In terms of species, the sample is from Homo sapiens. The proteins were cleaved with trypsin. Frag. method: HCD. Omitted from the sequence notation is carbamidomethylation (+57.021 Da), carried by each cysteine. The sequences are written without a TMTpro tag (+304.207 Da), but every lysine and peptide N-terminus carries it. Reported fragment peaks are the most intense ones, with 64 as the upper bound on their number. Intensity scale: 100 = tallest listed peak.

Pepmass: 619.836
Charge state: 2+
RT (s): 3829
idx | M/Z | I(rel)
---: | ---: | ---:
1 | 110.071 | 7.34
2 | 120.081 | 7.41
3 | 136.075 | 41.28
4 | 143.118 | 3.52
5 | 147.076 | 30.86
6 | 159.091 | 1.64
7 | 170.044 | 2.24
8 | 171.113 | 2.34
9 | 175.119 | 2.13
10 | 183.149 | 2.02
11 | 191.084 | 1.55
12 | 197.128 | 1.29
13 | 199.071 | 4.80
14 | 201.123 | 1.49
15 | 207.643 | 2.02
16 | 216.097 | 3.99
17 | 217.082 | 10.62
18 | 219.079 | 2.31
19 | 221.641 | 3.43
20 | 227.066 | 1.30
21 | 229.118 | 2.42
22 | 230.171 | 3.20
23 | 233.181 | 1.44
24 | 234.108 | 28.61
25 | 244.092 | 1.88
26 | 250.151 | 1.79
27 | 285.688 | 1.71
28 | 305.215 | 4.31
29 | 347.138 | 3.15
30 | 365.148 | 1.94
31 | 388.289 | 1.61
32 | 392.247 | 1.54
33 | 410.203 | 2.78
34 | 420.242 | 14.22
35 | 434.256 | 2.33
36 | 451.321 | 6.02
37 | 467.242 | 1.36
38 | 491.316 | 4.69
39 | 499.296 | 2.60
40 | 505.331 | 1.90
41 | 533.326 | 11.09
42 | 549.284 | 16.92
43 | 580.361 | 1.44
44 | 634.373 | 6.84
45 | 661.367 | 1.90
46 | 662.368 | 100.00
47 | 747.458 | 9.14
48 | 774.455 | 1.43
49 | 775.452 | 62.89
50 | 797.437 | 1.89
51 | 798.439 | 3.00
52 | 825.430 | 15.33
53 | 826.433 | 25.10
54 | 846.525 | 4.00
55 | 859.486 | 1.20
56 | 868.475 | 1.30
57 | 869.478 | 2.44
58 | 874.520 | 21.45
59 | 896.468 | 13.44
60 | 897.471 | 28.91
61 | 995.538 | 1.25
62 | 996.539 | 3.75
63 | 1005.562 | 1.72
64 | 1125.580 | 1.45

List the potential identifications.
DIELVMSQ
Reliability: very strong, 99%

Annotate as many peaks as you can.
m/z 147.08: y1
m/z 191.08: int MS-CO
m/z 216.10: y2-H2O
m/z 217.08: y2-NH3
m/z 219.08: int MS
m/z 234.11: y2
m/z 305.22: intact tag
m/z 347.14: y3-H2O
m/z 365.15: y3
m/z 392.25: a1
m/z 420.24: b1
m/z 505.33: a2
m/z 533.33: b2
m/z 634.37: a3
m/z 662.37: b3
m/z 747.46: a4
m/z 775.45: b4
m/z 846.53: a5
m/z 874.52: b5
m/z 1005.56: b6